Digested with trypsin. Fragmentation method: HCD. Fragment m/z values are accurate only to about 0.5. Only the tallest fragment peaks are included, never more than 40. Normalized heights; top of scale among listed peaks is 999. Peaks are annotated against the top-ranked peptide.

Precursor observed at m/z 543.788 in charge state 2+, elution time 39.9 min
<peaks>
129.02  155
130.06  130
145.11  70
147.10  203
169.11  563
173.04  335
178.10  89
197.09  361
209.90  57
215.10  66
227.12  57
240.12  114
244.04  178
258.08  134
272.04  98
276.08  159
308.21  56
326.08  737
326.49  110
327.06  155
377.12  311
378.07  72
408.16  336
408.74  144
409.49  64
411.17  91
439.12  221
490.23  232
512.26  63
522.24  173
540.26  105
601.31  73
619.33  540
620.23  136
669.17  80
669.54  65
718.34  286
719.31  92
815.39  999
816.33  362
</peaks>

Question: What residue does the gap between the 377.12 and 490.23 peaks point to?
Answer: The gap equals 113.11 and corresponds to leucine or isoleucine (L/I), which has a residue mass of 113.08.

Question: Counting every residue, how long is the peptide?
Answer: The peptide has 10 residues.

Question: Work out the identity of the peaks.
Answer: y1 at 147.10, y2 at 276.08, y3 at 377.12, y4 at 490.23, y5 at 619.33, y6 at 718.34, y7 at 815.39, y7^2 at 408.16, b2 at 173.04, b3 at 272.04, y1-H2O at 129.02, y2-H2O at 258.08, y5-H2O at 601.31, a2 at 145.11, a3 at 244.04, y3 isotope at 378.07, y5 isotope at 620.23, y6 isotope at 719.31, y7 isotope at 816.33

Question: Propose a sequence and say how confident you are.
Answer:
  DGVPVEITEK, probability 99%

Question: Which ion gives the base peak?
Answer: The m/z 815.39 peak is y7, meaning the last 7 residues (PVEITEK), charge 1+.

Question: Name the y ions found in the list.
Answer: y1, y2, y3, y4, y5, y6 and y7.